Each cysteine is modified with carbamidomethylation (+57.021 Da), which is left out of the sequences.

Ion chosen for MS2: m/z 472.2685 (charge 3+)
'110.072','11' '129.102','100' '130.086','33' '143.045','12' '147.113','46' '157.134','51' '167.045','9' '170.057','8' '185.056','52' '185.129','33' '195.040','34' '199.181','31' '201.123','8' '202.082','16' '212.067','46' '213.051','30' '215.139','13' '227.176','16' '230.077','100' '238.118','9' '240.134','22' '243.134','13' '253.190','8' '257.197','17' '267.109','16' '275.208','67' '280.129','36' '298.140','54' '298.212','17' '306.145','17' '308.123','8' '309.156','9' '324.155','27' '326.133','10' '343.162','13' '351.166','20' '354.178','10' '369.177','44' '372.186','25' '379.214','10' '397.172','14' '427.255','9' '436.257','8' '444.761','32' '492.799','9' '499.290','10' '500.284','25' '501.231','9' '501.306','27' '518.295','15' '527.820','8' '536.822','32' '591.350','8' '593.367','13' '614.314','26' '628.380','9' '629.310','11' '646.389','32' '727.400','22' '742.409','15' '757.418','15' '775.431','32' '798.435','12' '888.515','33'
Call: DNLAILEKQDKK
ID confidence: 99%
Mods: none
Chemical formula: C61H107N17O21
Calculated mass: 1413.7827 Da
Precursor error: +0.7 ppm
Bonds covered: 9 of 11
Organism: Homo sapiens
Measured neutral mass: 1413.784 Da
Order not fixed by the main ion series: D1-N2, Q9-D10
Peaks accounted for:
'110.072','11'(none) '129.102','100'(y1-H2O) '130.086','33'(y1-NH3) '143.045','12'(none) '147.113','46'(y1) '157.134','51'(internal LA-CO) '167.045','9'(none) '170.057','8'(none) '185.056','52'(none) '185.129','33'(internal LA) '195.040','34'(none) '199.181','31'(internal IL-CO) '201.123','8'(none) '202.082','16'(a2) '212.067','46'(b2-H2O) '213.051','30'(b2-NH3) '215.139','13'(internal LE-CO) '227.176','16'(internal IL) '230.077','100'(b2) '238.118','9'(none) '240.134','22'(none) '243.134','13'(internal LE) '253.190','8'(none) '257.197','17'(y2-H2O) '267.109','16'(none) '275.208','67'(y2) '280.129','36'(none) '298.140','54'(none) '298.212','17'(internal LAI) '306.145','17'(none) '308.123','8'(none) '309.156','9'(none) '324.155','27'(none) '326.133','10'(b3-NH3) '343.162','13'(b3) '351.166','20'(none) '354.178','10'(none) '369.177','44'(none) '372.186','25'(internal KQD) '379.214','10'(y6-H2O++) '397.172','14'(b4-NH3) '427.255','9'(internal AILE) '436.257','8'(none) '444.761','32'(y7++) '492.799','9'(none) '499.290','10'(internal LEKQ) '500.284','25'(y4-H2O) '501.231','9'(internal EKQD) '501.306','27'(y8++) '518.295','15'(y4) '527.820','8'(y9-H2O++) '536.822','32'(y9++) '591.350','8'(none) '593.367','13'(y10++) '614.314','26'(none) '628.380','9'(y5-H2O) '629.310','11'(none) '646.389','32'(y5) '727.400','22'(none) '742.409','15'(none) '757.418','15'(y6-H2O) '775.431','32'(y6) '798.435','12'(none) '888.515','33'(y7)

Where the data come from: Organism(s): Homo sapiens. Digested with trypsin. Method used for fragmentation: HCD.